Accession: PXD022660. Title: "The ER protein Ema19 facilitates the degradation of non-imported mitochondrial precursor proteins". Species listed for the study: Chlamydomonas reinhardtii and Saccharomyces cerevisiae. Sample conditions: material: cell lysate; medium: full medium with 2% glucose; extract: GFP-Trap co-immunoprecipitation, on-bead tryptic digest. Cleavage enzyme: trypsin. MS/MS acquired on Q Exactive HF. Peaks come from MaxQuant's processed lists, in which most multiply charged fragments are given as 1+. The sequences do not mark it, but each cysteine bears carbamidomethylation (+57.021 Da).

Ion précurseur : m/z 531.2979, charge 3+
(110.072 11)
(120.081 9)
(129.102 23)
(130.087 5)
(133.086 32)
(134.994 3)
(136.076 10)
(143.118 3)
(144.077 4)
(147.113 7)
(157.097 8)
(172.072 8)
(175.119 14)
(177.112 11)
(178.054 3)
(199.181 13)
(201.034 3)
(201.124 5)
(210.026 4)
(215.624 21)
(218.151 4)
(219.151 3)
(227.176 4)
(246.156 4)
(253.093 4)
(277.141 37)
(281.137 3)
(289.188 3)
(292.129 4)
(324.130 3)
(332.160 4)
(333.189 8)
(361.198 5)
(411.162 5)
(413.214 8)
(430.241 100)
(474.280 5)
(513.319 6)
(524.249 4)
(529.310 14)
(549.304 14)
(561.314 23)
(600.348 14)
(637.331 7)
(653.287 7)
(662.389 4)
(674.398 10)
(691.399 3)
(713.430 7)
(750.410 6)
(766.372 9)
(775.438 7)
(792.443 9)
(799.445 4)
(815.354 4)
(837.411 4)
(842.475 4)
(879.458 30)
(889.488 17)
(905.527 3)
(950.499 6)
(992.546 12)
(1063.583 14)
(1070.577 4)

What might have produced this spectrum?
- LLSAHDLELAVPGTR, 99%

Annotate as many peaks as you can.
[(110.072, "immonium H"), (175.119, "y1"), (199.181, "a2"), (201.124, "int LS"), (215.624, "y4²⁺"), (227.176, "b2"), (253.093, "int HD"), (324.130, "int AHD"), (333.189, "y3"), (411.162, "int SAHD"), (413.214, "y4-NH3"), (430.241, "y4"), (529.310, "y5"), (600.348, "y6"), (637.331, "b6"), (713.430, "y7"), (750.410, "b7"), (842.475, "y8"), (879.458, "b8"), (992.546, "b9"), (1063.583, "b10"), (1070.577, "y10")]